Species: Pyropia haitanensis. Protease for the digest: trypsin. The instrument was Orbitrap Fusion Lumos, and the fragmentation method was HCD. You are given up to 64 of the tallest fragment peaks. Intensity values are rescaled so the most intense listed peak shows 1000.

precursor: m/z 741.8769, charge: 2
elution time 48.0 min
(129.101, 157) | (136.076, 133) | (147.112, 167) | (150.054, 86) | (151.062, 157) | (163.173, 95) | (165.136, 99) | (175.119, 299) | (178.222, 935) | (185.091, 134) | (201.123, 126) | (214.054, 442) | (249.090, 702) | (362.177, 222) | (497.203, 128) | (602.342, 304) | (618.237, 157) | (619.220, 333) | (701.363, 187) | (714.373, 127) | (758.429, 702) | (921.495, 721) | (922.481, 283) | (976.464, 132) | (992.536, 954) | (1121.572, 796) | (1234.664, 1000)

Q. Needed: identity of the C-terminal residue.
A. Residue: arginine (R).

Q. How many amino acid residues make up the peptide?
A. 12 amino acid residues.

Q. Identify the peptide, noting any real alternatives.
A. TM[Oxidation]LEAYGVWQLR
Confidence: 99%

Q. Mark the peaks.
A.
136.076  immonium Y
175.119  y1
185.091  b2-64
249.090  b2
362.177  b3
602.342  y4
758.429  y6
921.495  y7
992.536  y8
1121.572  y9
1234.664  y10

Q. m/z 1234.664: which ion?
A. m/z 1234.664 corresponds to y10, i.e. the last 10 residues (LEAYGVWQLR), charge 1+.

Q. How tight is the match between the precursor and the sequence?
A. We calculate m/z 741.8741, so the error is +3.7 ppm.

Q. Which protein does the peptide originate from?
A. Uncharacterized protein (I4F81_006229, A0ACC3C100, Pyropia yezoensis), residues 221 to 232.